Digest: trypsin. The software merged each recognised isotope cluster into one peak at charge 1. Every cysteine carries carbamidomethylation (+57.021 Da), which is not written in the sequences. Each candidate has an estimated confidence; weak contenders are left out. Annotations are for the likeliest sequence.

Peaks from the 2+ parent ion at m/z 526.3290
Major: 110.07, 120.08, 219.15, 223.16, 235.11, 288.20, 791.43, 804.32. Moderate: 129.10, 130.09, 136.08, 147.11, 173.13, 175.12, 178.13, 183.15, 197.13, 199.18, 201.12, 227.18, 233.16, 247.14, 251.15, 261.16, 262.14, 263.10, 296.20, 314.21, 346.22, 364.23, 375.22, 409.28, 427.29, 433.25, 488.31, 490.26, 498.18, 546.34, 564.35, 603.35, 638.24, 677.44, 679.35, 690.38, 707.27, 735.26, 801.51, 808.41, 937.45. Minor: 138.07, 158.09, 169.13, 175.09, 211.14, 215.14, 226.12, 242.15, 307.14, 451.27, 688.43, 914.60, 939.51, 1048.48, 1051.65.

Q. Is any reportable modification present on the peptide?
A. Modifications to report: none.

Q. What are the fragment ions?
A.
- 147.11: y1 +K
- 262.14: y2 +D
- 375.22: y3 +L
- 488.31: y4 +L
- 688.43: y6 +SI
- 801.51: y7 +L
- 914.60: y8 +I
- 251.15: b2 +HI
- 364.23: b3 +L
- 451.27: b4 +S
- 564.35: b5 +I
- 677.44: b6 +L
- 129.10: y1-H2O
- 130.09: y1-NH3
- 346.22: b3-H2O
- 433.25: b4-H2O
- 546.34: b5-H2O
- 223.16: a2
- 1051.65: precursor
- 296.20: int. ILS-H2O
- 314.21: int. ILS
- 427.29: int. ILSI
- 110.07: imm H

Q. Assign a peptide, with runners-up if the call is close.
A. HILSILLDK
Estimated confidence: 0.99
Other contenders: nothing close

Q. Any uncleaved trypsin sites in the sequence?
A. Zero.